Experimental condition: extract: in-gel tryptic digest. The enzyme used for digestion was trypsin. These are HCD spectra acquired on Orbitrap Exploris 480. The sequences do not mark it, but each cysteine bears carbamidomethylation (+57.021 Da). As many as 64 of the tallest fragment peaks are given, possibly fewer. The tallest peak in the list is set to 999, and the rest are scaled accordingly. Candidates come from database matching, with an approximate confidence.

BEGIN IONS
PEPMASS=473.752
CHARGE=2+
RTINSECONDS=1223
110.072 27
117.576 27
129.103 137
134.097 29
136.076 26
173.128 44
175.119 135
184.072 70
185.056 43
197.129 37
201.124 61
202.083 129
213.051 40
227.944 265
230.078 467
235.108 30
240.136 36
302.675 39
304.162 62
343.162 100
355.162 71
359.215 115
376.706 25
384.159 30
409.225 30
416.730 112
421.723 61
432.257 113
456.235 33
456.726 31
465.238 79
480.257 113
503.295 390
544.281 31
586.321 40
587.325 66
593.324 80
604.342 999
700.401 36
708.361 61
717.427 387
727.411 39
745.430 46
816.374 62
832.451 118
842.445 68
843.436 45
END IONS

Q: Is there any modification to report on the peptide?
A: Negative.

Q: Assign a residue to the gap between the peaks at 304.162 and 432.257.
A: The peaks are 128.095 apart, matching lysine (K) with residue mass 128.095.

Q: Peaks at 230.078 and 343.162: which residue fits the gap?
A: Here the gap is 113.084, a match for leucine or isoleucine (L/I) with its residue mass of 113.084.

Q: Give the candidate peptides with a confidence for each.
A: NDITAKER
Probability: 0.99
Runners-up: -

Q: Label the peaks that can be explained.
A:
175.119  y1
202.083  a2
213.051  b2-NH3
230.078  b2
302.675  y5(2+)
304.162  y2
343.162  b3
359.215  y6(2+)
416.730  y7(2+)
432.257  y3
465.238  prec-NH3(2+)
503.295  y4
604.342  y5
700.401  y6-NH3
717.427  y6
832.451  y7

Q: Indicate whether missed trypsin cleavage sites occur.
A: Total missed: 1 (after K6).

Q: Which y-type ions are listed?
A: y1, y2, y3, y4, y5, y6 and y7.